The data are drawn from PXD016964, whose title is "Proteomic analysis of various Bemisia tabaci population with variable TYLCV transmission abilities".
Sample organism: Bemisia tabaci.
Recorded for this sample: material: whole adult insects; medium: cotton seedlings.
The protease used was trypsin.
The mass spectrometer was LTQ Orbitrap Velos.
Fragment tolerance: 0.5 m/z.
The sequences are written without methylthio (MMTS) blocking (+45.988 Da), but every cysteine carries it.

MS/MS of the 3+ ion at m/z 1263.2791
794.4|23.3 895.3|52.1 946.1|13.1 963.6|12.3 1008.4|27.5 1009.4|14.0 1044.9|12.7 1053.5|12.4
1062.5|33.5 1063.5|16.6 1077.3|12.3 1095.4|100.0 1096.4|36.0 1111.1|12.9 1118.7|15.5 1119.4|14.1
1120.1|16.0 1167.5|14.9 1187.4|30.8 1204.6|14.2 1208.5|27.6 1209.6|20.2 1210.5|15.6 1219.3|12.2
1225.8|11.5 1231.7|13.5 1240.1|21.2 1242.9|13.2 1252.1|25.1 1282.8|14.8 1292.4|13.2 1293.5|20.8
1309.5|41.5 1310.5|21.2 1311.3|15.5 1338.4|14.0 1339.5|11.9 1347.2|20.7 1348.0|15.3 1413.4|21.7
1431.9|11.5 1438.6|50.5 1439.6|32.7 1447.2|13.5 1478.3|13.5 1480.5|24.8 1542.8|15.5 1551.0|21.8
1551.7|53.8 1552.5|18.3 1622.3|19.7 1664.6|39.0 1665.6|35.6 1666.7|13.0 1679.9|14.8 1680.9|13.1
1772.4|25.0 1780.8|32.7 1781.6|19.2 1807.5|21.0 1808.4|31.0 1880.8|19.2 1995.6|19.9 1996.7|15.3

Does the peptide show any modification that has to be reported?
Negative.

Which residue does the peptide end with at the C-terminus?
Arginine [R].

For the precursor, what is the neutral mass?
The value is 3786.815 Da, the product of (m/z − 1.00728) and 3.

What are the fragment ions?
794.4: y7, 895.3: y8, 1008.4: y9, 1095.4: y10, 1208.5: y11, 1309.5: y12, 1438.6: y13, 1880.8: y17, 1995.6: y18, 1062.5: y19^2, 1413.4: y25^2, 1679.9: y29^2, 1780.8: y31^2, 1204.6: b10, 1480.5: b12, 1664.6: b14, 1240.1: b21^2, 1347.2: b23^2, 1447.2: b25^2, 1807.5: b32^2, 1077.3: y28^3 or y10-H2O, 1119.4: y20^2 or b19^2, 1187.4: b10-NH3 or y31^3, 1219.3: y22^2 or y32-H2O^3, 1292.4: y23^2 or y12-NH3, 1551.7: y14 or b13, 1009.4: y9+i, 1096.4: y10+i, 1209.6: y11+i, 1310.5: y12+i, 1439.6: y13+i, 1996.7: y18+i

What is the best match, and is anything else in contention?
NISDEKFEQLFEALKDNTNLETLSLTNTGMTDR
Chance of being right: 99%